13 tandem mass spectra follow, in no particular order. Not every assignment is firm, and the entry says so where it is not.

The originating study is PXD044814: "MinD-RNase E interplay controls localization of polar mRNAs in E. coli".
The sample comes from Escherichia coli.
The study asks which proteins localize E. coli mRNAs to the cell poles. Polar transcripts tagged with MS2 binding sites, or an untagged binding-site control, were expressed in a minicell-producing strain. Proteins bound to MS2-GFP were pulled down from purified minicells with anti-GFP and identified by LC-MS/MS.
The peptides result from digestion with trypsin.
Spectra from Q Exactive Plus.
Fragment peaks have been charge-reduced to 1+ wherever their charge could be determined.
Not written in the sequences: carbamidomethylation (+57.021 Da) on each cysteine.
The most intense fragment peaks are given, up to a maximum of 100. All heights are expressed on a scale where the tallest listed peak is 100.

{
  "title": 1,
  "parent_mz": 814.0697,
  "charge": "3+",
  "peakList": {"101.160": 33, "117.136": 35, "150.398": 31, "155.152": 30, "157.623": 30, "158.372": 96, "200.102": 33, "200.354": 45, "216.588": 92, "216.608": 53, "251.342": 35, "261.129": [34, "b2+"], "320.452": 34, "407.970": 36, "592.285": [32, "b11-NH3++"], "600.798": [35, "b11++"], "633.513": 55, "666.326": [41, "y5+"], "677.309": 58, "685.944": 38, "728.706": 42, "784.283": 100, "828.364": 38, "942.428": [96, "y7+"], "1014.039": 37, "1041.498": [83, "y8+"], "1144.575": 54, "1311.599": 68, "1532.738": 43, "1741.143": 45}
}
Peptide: M[+15.9949]LLDKNGNNLAAQVEFETFNR - probable

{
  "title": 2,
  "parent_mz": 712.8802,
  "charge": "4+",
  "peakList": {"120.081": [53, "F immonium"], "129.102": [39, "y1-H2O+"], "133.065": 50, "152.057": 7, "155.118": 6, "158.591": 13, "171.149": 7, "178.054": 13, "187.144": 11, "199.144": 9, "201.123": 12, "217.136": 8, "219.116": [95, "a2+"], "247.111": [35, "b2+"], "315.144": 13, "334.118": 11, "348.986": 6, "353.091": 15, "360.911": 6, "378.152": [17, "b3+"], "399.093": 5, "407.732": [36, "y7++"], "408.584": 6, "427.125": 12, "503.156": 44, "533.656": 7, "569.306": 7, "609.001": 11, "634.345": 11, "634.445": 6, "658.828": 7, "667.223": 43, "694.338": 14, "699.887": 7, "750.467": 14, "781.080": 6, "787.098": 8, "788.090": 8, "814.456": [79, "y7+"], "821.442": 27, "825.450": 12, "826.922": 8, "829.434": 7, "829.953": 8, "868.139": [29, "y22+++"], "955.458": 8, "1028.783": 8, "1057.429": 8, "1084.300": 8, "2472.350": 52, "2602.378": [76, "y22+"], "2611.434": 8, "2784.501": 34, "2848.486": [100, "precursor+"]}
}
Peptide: M[+15.9949]VMLFTNSHTIRDVILFPAM[+15.9949]RPVK - possible

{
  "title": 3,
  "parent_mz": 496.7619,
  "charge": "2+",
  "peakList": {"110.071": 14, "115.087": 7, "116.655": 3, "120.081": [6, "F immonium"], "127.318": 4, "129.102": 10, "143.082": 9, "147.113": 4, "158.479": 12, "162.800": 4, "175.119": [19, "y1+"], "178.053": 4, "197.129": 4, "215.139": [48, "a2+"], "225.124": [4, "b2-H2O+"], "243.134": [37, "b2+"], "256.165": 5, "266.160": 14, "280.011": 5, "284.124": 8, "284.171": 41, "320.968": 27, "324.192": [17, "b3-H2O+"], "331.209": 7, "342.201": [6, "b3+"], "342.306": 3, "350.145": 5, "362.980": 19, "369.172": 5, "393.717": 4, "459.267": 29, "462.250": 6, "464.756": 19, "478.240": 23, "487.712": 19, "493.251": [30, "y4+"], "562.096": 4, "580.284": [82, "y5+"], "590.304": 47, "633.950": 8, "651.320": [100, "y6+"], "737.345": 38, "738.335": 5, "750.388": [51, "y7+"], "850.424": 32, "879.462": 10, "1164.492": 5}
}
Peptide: ELVASGFNR - confident

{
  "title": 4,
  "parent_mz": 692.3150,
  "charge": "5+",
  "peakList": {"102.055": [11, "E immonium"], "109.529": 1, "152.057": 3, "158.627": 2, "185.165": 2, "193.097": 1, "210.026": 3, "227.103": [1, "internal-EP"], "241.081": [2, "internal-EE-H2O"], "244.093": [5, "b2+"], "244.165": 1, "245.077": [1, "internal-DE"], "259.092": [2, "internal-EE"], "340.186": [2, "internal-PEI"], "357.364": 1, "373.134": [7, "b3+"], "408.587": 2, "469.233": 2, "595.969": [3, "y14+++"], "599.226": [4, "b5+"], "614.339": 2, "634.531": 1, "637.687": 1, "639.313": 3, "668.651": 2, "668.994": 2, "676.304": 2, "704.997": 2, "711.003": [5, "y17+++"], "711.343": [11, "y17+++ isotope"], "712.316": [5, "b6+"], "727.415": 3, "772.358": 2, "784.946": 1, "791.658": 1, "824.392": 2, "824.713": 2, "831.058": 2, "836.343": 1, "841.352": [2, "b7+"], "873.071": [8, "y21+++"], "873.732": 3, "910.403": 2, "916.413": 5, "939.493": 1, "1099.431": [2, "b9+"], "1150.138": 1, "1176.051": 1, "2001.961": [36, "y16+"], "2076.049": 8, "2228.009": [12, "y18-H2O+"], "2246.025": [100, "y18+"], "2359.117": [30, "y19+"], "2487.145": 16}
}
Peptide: NEEPEIEEEIDESEDETVDEERVERRPR - probable

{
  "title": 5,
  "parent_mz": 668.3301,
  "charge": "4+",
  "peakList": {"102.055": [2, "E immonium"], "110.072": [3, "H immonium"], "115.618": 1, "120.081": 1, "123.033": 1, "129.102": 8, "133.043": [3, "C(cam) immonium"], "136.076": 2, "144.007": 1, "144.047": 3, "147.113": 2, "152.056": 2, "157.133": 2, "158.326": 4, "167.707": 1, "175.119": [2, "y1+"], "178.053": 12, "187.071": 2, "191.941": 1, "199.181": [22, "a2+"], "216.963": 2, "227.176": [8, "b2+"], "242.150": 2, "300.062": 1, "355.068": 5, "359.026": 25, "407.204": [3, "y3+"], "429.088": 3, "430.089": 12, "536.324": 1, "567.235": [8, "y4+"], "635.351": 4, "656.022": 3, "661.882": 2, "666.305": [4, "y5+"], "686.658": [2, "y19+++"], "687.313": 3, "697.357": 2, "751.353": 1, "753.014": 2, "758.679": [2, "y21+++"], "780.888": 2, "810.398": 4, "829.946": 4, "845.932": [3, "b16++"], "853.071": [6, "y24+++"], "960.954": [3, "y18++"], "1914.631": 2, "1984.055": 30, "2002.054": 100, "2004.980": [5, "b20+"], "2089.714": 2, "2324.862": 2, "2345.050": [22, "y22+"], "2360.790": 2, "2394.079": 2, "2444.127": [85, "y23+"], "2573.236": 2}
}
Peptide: IIVATDHEDVARAVEAAGGEVCMTR - probable

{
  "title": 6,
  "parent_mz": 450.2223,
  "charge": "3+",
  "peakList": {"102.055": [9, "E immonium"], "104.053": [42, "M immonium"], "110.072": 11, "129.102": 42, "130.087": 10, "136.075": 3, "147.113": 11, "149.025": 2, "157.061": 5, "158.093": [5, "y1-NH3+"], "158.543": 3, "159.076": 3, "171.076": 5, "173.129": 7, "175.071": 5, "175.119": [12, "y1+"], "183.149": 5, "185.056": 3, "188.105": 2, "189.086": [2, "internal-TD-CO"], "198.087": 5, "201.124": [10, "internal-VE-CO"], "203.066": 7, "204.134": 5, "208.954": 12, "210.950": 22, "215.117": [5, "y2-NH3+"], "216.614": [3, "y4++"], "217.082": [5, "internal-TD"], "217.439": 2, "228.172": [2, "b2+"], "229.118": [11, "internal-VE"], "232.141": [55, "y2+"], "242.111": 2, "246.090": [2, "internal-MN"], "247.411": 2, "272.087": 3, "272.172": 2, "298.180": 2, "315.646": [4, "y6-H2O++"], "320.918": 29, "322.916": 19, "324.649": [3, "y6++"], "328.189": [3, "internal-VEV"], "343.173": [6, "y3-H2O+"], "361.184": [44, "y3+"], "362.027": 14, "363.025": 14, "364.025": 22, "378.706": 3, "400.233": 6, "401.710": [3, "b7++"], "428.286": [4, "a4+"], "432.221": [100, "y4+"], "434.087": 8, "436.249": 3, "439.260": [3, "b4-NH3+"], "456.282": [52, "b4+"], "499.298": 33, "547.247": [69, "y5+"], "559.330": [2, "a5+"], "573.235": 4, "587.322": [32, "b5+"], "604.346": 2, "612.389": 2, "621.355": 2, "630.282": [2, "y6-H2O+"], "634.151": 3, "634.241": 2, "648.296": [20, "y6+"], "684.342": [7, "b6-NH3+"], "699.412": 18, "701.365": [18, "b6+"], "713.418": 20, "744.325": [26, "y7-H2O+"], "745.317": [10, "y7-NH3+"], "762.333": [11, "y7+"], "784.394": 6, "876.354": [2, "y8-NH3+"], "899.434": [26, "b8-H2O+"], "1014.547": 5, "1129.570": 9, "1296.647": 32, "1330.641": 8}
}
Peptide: KVEVMNTDAEGR - confident

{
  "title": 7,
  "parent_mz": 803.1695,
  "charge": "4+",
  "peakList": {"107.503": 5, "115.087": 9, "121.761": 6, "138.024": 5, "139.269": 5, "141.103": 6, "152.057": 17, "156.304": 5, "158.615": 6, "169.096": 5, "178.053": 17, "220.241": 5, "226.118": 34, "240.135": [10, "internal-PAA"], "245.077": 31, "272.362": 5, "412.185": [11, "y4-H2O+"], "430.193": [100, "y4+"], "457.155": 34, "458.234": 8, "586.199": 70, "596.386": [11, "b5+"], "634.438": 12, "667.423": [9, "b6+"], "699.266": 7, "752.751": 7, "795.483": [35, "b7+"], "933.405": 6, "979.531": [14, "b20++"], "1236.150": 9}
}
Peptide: VRNLLAQPAAGTTEAKPAPAPQADTPAAAPQGE - possible

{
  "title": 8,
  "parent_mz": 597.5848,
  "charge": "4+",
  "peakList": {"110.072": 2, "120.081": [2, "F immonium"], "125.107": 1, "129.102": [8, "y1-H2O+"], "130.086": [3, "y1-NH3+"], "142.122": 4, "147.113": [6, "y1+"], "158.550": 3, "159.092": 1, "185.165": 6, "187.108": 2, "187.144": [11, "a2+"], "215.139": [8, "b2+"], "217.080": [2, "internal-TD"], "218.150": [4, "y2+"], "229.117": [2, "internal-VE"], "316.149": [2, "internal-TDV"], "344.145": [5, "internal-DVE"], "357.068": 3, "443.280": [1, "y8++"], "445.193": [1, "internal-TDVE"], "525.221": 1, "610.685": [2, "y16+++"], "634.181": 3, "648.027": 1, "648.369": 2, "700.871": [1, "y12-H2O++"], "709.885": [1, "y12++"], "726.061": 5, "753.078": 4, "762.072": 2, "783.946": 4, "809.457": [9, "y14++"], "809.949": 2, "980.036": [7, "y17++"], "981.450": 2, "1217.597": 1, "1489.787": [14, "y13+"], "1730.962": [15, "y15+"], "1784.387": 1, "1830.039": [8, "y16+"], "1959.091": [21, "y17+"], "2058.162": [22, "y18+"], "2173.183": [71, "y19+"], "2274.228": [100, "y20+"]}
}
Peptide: ITDVEVLKAQFEEERVALVAK - confident

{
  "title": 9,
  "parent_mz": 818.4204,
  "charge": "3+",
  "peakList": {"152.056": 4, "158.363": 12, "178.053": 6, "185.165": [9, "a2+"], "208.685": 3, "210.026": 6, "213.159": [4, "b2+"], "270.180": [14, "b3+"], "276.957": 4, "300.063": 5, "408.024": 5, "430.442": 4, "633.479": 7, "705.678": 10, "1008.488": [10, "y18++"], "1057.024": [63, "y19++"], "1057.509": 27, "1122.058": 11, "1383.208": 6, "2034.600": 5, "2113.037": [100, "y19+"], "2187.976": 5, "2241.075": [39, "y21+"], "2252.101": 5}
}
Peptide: LVGAPPGYVGYEEGGYLTEAVRR - possible

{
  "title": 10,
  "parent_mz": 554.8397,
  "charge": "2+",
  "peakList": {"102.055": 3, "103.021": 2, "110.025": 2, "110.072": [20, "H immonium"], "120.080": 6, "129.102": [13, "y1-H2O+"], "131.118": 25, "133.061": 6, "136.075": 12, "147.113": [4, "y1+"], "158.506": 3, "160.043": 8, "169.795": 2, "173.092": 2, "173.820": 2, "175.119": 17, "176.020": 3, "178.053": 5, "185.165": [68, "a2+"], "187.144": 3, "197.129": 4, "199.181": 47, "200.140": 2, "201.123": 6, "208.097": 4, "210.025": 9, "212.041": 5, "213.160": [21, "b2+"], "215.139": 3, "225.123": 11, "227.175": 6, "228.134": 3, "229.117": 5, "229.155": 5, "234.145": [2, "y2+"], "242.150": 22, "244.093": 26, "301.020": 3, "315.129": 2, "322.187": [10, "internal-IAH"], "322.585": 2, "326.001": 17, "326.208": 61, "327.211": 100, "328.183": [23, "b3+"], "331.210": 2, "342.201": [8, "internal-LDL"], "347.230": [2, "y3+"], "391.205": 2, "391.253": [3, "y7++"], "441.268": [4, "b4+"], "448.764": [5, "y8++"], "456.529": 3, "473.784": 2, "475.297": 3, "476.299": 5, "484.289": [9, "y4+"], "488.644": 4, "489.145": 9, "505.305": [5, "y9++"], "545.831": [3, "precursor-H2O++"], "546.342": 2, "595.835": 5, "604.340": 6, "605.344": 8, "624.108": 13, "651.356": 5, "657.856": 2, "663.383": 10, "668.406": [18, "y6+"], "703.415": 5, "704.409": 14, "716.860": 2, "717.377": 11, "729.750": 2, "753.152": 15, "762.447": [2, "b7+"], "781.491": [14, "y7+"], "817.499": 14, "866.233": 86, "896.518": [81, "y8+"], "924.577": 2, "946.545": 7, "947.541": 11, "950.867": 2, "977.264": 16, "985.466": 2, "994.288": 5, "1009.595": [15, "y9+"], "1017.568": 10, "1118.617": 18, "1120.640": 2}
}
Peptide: VLDLIAHISK - confident

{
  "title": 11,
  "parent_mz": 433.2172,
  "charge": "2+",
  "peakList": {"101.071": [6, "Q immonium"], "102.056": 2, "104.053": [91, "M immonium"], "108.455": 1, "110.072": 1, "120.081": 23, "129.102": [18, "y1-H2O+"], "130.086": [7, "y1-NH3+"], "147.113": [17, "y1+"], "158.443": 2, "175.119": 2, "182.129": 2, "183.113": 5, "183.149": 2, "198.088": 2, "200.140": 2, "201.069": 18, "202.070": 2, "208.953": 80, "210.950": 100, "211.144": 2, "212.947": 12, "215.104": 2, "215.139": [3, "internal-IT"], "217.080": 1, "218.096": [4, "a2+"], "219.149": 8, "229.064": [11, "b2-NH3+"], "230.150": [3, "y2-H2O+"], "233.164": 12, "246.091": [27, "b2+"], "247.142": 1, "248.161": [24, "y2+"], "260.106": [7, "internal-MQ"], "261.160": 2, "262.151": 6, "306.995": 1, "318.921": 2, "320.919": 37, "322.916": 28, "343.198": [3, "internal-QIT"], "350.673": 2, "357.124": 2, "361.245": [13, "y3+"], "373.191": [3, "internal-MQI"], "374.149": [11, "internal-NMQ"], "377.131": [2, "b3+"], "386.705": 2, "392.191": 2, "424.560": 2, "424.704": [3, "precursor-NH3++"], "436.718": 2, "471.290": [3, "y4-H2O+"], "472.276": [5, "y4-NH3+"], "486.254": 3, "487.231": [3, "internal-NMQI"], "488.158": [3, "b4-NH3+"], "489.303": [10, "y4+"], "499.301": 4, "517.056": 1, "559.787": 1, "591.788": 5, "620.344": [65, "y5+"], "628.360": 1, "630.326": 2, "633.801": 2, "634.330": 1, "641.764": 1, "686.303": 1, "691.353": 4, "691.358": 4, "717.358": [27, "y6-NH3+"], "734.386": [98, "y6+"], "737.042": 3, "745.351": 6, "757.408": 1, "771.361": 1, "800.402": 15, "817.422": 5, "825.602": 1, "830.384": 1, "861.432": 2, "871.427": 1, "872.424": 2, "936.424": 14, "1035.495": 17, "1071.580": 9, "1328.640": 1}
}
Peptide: MNMQITK - confident

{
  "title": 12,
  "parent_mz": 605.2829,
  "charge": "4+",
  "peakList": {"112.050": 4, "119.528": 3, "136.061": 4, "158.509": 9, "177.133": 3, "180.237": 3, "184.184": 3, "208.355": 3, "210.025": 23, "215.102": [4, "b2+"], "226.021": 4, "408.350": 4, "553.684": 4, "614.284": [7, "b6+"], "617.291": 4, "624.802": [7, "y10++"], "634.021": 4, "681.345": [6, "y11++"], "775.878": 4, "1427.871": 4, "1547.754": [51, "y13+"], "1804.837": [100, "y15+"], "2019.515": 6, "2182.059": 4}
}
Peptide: VDLDGNPCGELDEQHVEHARK - probable

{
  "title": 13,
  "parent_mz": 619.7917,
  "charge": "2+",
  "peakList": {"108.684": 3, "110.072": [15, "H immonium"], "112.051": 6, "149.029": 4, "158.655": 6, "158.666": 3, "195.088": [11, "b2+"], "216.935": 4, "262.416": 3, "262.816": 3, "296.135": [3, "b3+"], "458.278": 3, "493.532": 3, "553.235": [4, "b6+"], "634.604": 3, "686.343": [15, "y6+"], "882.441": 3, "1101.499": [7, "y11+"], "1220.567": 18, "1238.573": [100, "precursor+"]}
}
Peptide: HGTAADPEDAVR - probable